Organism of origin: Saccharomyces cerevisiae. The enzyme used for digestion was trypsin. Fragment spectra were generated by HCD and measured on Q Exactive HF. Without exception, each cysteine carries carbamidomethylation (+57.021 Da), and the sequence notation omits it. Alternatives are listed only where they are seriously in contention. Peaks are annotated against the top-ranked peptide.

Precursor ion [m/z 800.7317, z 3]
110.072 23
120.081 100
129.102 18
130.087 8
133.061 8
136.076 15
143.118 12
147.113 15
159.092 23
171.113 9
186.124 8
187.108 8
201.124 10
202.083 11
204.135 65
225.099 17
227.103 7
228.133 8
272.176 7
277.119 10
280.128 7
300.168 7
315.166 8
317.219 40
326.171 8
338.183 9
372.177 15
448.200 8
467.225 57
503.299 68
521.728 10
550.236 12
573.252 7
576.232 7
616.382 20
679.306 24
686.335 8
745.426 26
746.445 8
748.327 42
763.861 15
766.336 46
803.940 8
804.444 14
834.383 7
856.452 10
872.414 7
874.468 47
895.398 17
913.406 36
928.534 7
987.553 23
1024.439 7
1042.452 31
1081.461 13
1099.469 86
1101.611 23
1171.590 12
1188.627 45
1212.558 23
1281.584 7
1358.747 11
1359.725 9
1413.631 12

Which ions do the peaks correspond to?
imm H = 110.072 | imm F = 120.081 | y(1)-H2O = 129.102 | y(1)-NH3 = 130.087 | int. GL-CO = 143.118 | y(1) = 147.113 | imm W = 159.092 | int. GL = 171.113 | y(2)-H2O = 186.124 | y(2)-NH3 = 187.108 | int. SI = 201.124 | int. SN = 202.083 | y(2) = 204.135 | b(2) = 225.099 | int. EP = 227.103 | int. NL = 228.133 | int. FE = 277.119 | int. LSN = 315.166 | y(3) = 317.219 | b(3) = 338.183 | int. LEE = 372.177 | b(8)-H2O 2+ = 448.200 | b(4) = 467.225 | y(4) = 503.299 | b(9) 2+ = 521.728 | b(10) 2+ = 550.236 | int. PDSFE = 576.232 | y(5) = 616.382 | b(6) = 679.306 | y(6) = 745.426 | b(7)-H2O = 748.327 | b(14) 2+ = 763.861 | b(7) = 766.336 | y(7)-H2O = 856.452 | y(7) = 874.468 | b(8)-H2O = 895.398 | b(8) = 913.406 | y(8) = 987.553 | b(9)-H2O = 1024.439 | b(9) = 1042.452 | b(10)-H2O = 1081.461 | b(10) = 1099.469 | y(10) = 1188.627 | b(11) = 1212.558 | b(12)-H2O = 1281.584 | b(13) = 1413.631

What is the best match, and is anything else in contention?
HSIEPDSFEGLSNLEEIWLGK
Assignment confidence: near certain
Alternative assignments: none close

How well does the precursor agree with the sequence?
Calculated m/z: 800.7288; error: +3.6 ppm.

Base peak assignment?
The annotation at m/z 120.081 is imm F, which stands for the immonium ion of phenylalanine.

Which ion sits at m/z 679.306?
The peak at m/z 679.306 is assigned to b(6), which represents the first 6 residues (HSIEPD), charge 1+.